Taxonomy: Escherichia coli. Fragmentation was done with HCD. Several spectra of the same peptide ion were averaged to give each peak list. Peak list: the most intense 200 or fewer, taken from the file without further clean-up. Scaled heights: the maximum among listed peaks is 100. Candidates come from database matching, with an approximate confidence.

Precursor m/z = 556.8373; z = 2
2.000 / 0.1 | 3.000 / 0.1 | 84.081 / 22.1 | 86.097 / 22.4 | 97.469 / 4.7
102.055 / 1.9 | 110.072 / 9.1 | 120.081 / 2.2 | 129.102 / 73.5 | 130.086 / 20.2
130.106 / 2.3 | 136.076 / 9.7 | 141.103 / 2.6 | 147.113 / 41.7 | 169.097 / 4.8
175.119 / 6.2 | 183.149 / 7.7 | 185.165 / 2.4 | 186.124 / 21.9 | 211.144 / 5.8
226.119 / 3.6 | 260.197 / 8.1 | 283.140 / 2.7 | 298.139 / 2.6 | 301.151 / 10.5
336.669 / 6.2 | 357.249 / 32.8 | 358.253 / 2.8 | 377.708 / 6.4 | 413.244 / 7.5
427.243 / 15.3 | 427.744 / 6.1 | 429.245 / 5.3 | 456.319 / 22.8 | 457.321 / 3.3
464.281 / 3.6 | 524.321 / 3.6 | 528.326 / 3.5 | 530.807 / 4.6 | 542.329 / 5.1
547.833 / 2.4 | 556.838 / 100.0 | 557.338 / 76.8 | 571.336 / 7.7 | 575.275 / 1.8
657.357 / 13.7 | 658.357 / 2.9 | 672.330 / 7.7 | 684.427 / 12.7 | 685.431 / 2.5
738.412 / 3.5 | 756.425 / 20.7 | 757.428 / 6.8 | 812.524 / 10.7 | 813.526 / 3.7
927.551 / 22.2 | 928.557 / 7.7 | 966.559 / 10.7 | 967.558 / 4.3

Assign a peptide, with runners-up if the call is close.
- GKDKLDVPIK | 99%

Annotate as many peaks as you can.
- y1, 147.113
- y2, 260.197
- y3, 357.249
- y4, 456.319
- y6, 684.427
- y7, 812.524
- y8, 927.551
- y8++, 464.281
- y9++, 528.326
- b2, 186.124
- b3, 301.151
- b4, 429.245
- b5, 542.329
- b6, 657.357
- b7, 756.425
- b8++, 427.243
- b9, 966.559
- y1-H2O, 129.102
- y1-NH3, 130.086
- b2-NH3, 169.097
- b3-H2O, 283.140
- b5-H2O, 524.321
- b7-H2O, 738.412
- p-H2O++, 547.833
- p++, 556.838
- int(PI-CO), 183.149
- int(PI), 211.144
- immonium K-NH3, 84.081
- immonium L/I, 86.097
- y1-H2O iso1, 130.106
- y3 iso1, 358.253
- b8++ iso1, 427.744
- y4 iso1, 457.321
- p++ iso1, 557.338
- b6 iso1, 658.357
- y6 iso1, 685.431
- b7 iso1, 757.428
- y7 iso1, 813.526
- y8 iso1, 928.557
- b9 iso1, 967.558

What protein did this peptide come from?
Putative dimethyl sulfoxide reductase chain YnfE (ynfE, P77374), residues 457 to 466; number of other genes with the same peptide: 1.